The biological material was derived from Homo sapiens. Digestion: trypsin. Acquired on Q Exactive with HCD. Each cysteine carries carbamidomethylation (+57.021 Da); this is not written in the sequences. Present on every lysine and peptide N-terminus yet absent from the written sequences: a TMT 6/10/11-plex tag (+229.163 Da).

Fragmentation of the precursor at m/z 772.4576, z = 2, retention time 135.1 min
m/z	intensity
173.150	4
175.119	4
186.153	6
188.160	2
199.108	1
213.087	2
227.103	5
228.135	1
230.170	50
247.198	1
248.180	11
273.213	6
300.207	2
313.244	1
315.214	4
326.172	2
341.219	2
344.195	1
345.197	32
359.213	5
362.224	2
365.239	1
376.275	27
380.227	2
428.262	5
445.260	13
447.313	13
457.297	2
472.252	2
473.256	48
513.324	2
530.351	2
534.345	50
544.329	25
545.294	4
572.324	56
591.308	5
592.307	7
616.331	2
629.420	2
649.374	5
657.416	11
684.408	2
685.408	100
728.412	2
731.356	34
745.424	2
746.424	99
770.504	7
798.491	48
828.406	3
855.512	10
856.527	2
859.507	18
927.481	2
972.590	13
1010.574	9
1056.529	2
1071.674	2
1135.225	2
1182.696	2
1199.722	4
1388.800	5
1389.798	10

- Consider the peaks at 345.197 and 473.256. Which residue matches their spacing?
  The spacing of 128.059 matches glutamine (Q), whose residue mass is 128.059.

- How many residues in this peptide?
  10 residues in total.

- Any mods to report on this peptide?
  No.

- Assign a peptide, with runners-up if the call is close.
  DQVLIPDSAK
How sure: 99%

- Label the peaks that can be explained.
  m/z 213.087: int PD
m/z 228.135: int QV
m/z 230.170: intact tag
m/z 326.172: int IPD
m/z 341.219: int QVL
m/z 345.197: b1
m/z 376.275: y1
m/z 445.260: a2
m/z 447.313: y2
m/z 473.256: b2
m/z 534.345: y3
m/z 544.329: a3
m/z 572.324: b3
m/z 649.374: y4
m/z 657.416: a4
m/z 685.408: b4
m/z 728.412: y5-H2O
m/z 746.424: y5
m/z 798.491: b5
m/z 859.507: y6
m/z 972.590: y7
m/z 1010.574: b7
m/z 1182.696: y9-NH3
m/z 1199.722: y9

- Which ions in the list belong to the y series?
  y1, y2, y3, y4, y5, y6, y7 and y9.

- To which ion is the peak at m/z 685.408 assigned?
  Ion b4 is the peak at m/z 685.408: the first 4 residues (DQVL), charge 1+.